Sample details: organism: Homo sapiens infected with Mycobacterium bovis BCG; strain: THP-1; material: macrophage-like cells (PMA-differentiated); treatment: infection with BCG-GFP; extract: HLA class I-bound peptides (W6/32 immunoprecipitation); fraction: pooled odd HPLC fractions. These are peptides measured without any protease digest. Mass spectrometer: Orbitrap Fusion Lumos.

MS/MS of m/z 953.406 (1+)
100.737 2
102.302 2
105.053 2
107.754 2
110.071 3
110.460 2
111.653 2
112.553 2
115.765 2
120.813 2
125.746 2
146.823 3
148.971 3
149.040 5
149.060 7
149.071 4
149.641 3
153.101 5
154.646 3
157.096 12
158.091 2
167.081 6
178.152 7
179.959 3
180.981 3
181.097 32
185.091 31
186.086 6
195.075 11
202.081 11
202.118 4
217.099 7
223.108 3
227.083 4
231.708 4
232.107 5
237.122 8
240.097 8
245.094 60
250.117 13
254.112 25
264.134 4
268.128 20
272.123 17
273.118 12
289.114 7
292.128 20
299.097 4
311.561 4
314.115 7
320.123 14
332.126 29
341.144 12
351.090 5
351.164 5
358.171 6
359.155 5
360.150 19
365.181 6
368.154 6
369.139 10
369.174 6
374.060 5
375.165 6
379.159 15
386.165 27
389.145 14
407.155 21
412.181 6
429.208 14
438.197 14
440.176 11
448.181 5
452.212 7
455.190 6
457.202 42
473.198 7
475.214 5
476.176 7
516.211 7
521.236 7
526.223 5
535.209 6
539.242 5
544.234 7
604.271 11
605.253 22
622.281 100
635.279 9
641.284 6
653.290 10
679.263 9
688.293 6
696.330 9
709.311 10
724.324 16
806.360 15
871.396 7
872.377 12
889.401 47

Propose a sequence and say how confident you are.
  M(ox)PSPSSNAF, secure

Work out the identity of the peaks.
ion	m/z
b2-CH4SO	181.097
a2	217.099
y2	237.122
b2	245.094
int. SPS-H2O	254.112
b3-CH4SO	268.128
int. SPS	272.123
int. SNA	273.118
int. SSN	289.114
b3	332.126
y3	351.164
int. SPSS	359.155
int. SSNA	360.150
b4-CH4SO	365.181
int. PSPS	369.174
int. PSSN	386.165
y4	438.197
b5-CH4SO	452.212
int. PSSNA	457.202
b5	516.211
b6-CH4SO	539.242
y6-H2O	604.271
y6-NH3	605.253
y6	622.281
b7-CH4SO	653.290
y7	709.311
b8-CH4SO	724.324
y8	806.360
precursor-CH4SO	889.401

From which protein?
T-box transcription factor TBX18 (TBX18, O95935, Homo sapiens), residues 500 to 508.

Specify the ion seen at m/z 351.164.
The peak at m/z 351.164 is y3: the last 3 residues (NAF), charge 1+.